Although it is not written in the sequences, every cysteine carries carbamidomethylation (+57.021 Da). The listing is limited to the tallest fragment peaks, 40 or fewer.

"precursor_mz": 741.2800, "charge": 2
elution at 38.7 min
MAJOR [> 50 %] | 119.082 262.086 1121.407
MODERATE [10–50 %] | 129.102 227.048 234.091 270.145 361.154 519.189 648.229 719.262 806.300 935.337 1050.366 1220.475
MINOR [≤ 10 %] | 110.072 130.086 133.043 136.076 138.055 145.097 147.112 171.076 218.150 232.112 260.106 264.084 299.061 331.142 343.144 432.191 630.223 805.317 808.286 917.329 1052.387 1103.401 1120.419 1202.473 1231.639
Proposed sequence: TCVADESAEN[Ammonia-loss]CDK (75%)
Fragment annotation:
y(1)-H2O	129.102
y(1)-NH3	130.086
imm(C(cam))	133.043
y(1)	147.112
internal CV-CO	232.112
a(2)	234.091
internal CV	260.106
b(2)	262.086
internal CVA	331.142
b(3)-H2O	343.144
b(3)	361.154
b(4)	432.191
y(4)	519.189
y(5)-H2O	630.223
y(5)	648.229
y(6)	719.262
y(7)	806.300
y(8)-H2O	917.329
y(8)	935.337
y(9)	1050.366
y(10)-H2O	1103.401
y(10)	1121.407
y(11)-H2O	1202.473
y(11)	1220.475

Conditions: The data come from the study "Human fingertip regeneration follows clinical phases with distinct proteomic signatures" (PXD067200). The origin of the sample is Homo sapiens. enzyme=trypsin. The data come from Q Exactive HF.